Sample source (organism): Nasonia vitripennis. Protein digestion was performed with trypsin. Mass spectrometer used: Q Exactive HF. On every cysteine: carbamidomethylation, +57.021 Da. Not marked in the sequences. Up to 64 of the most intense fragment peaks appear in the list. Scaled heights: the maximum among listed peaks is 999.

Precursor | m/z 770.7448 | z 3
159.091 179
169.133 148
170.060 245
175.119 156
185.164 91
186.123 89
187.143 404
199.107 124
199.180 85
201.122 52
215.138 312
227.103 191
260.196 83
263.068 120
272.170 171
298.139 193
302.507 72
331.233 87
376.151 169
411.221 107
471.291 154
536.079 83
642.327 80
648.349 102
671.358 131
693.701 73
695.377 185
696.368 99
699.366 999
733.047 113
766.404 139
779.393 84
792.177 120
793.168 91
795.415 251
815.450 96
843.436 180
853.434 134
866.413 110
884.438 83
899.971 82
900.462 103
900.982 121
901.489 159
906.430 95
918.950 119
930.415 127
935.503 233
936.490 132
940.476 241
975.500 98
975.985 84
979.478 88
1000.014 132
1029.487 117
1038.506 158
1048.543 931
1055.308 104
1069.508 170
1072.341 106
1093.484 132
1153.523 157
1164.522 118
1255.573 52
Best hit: LTPEAIKLYKDNEFTSEALK, 0.99
Calculated mass: 2309.2155 Da | Mass error: -1.3 ppm | Share of listed intensity explained: 45% | Backbone bonds with an ion: 13 of 19 | Source protein: Eukaryotic translation initiation factor 3 subunit H (100120190, A0A7M7LLN4) | Protein positions: 148-167 | Protein's organism: Nasonia vitripennis | Precursor neutral mass: 2309.213 Da | Residues whose order the peaks leave open: L8-K10, N12-E13, T15-E17, L19-K20
Identified fragments:
187.143	a2+
215.138	b2+
260.196	y2+
298.139	int PEA
331.233	y3+
411.221	int PEAI
648.349	y6+
699.366	y18+++
733.047	y19+++
779.393	y13++
795.415	y7+
843.436	y14++
899.971	y15++
935.503	y16++
1000.014	y17++
1038.506	y9+
1048.543	y18++
1153.523	y10+